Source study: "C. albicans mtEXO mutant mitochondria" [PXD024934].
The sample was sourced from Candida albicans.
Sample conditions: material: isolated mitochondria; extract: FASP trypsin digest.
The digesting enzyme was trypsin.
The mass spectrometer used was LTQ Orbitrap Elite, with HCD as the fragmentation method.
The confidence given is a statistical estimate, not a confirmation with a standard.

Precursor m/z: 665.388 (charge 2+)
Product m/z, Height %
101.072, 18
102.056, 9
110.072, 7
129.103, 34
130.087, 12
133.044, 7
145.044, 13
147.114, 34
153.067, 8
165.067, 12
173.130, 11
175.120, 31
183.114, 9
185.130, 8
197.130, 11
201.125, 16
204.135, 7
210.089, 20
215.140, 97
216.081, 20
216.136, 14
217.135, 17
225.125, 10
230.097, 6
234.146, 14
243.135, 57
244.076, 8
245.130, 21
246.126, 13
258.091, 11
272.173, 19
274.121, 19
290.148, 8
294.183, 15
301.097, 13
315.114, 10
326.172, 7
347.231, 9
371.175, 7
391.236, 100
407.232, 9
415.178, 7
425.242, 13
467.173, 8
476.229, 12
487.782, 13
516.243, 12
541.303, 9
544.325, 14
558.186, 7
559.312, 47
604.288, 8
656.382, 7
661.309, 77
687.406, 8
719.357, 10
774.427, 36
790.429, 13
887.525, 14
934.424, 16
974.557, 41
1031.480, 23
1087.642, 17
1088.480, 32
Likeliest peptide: EIISLSKPDLSK
Probability correct: 99%
Modifications: none | Matched intensity: 40% | From protein: Tyrosine specific protein phosphatases domain-containing protein (CAALFM_C500750CA, A0A1D8PN11) | Residues: 212-223 | Observed mass: 1328.761 Da
Peak annotations:
102.056 → a1
129.103 → y1-18
130.087 → y1-17
147.114 → y1
215.140 → a2
216.136 → y2-18
225.125 → b2-18
234.146 → y2
243.135 → b2
326.172 → internal PDL
347.231 → y3
425.242 → b4-18
487.782 → y9^2+
541.303 → y5-18
544.325 → y10^2+
559.312 → y5
656.382 → prec-18^2+
687.406 → y6
887.525 → y8
974.557 → y9
1087.642 → y10